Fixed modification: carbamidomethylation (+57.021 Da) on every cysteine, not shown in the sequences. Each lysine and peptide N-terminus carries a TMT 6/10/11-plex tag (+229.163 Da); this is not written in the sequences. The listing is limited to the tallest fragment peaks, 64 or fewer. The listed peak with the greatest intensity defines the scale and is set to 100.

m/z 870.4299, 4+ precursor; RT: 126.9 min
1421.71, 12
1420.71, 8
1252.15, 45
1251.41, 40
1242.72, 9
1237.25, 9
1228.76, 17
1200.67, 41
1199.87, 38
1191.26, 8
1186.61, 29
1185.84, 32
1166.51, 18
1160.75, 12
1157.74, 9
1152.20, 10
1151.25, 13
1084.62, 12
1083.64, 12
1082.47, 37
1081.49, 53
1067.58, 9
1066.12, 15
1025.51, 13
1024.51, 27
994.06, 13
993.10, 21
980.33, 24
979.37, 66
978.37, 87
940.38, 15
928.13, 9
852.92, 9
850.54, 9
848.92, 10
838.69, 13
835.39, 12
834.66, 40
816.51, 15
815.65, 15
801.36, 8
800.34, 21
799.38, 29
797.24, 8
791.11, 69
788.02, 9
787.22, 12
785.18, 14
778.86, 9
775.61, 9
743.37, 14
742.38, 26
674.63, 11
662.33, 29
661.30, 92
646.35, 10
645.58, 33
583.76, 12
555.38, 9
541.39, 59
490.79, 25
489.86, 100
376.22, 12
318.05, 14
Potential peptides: {"GETGPAGPQGPP[Oxidation]GPQGPSGLSIQGMP[Oxidation]GM[Oxidation]P[Oxidation]GDK": "35%"}
Precursor neutral mass: 3477.690 Da
Marked peaks: 489.86 is y7 2+, 661.30 is y4, 978.37 is y7, 979.37 is y7 isotope, 541.39 is b10 2+, 1081.49 is b10, 1251.41 is b25 2+, 1199.87 is y22 2+, 1082.47 is b10 isotope, 1185.84 is b24 2+, 662.33 is y4 isotope, 799.38 is b7, 1024.51 is b9, 742.38 is b6, 993.10 is b20 2+, 1166.51 is y9, 1066.12 is y19 2+, 743.37 is b6 isotope, 1025.51 is b9 isotope, 1151.25 is y21 2+, 583.76 is y9 2+, 376.22 is y1, 555.38 is y8 2+

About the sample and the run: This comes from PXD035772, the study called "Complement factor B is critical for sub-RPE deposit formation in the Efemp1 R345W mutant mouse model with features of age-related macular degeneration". The specimen is from Mus musculus. Enzyme used for proteolysis: trypsin. Instrument: Orbitrap Fusion Lumos, CID. MS2 resolution: low (0.5 m/z tolerance).